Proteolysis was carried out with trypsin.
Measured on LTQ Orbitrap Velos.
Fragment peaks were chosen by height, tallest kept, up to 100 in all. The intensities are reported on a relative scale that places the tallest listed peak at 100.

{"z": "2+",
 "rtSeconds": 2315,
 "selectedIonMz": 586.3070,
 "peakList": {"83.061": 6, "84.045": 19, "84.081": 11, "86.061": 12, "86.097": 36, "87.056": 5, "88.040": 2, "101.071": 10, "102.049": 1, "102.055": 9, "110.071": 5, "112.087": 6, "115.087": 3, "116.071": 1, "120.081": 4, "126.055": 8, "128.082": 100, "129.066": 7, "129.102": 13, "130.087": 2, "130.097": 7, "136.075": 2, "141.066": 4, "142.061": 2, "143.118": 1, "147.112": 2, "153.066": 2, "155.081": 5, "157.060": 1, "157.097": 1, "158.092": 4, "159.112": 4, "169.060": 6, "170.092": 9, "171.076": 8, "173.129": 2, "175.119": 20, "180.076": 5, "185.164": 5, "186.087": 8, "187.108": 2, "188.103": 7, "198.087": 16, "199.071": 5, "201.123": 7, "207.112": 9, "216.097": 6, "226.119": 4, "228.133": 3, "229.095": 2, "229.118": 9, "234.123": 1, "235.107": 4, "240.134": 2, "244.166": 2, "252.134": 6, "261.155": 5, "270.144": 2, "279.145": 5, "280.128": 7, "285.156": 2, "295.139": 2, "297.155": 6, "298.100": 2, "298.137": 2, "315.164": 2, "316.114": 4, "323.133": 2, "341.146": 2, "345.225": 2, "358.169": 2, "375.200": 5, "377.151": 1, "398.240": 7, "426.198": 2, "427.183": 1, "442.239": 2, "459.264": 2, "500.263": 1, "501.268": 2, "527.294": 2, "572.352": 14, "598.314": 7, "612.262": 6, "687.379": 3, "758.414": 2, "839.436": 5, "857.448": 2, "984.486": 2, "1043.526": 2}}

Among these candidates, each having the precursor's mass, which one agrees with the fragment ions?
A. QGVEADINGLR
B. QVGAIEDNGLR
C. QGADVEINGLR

Choose A, QGVEADINGLR. Matched b and y fragment ions: 8 for A, 6 for B and 5 for C.

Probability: 99%
Fragment ions:
  86.097 immonium L/I
  175.119 y1
  84.045 immonium E-H2O
  572.352 y5
  101.071 a1
  102.055 immonium E
  186.087 b2
  398.240 internal-INGL
  169.060 b2-NH3
  112.087 immonium R-NH3
  87.056 immonium N
  158.092 a2
  316.114 internal-EAD
  687.379 y6
  758.414 y7
  285.156 b3
  345.225 y3
  442.239 y4-NH3
  459.264 y4
  88.040 immonium D